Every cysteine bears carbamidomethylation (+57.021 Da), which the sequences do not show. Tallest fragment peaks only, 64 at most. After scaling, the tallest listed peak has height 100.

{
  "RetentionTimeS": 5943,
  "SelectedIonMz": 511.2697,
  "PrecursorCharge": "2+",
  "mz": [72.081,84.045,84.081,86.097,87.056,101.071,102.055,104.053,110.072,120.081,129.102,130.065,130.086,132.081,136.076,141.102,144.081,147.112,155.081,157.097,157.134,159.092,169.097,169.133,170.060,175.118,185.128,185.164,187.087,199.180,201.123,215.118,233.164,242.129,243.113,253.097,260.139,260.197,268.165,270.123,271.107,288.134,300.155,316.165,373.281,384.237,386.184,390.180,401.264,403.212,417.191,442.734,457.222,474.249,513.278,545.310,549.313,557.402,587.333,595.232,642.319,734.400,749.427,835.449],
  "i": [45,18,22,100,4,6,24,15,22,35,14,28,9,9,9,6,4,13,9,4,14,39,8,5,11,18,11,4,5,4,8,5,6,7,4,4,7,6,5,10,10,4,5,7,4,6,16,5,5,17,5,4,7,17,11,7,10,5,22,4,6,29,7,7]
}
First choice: WTFIAPMR [almost certain, 99%]
Mass error: +3.3 ppm
Source protein: Influenza virus NS1A binding protein a (ivns1abpa, A0A8C4IV89)
Protein positions: 411-418
Measured neutral mass: 1020.525 Da
Ions assigned: 86.097 [L/I immonium]; 104.053 [M immonium]; 120.081 [F immonium]; 141.102 [int(AP-CO)]; 157.134 [int(IA-CO)]; 159.092 [W immonium]; 169.097 [int(AP)]; 175.118 [y(1)]; 185.128 [int(IA)]; 260.139 [a(2)]; 270.123 [b(2)-H2O]; 288.134 [b(2)]; 386.184 [y(3)-NH3]; 403.212 [y(3)]; 417.191 [b(3)-H2O]; 457.222 [y(4)-NH3]; 474.249 [y(4)]; 587.333 [y(5)]; 734.400 [y(6)]; 835.449 [y(7)]

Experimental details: The biological material was derived from Dicentrarchus labrax. Experimental condition: material: liver; time: 85 days of feeding. Protease used: trypsin. Mass spectrometer used: Q Exactive.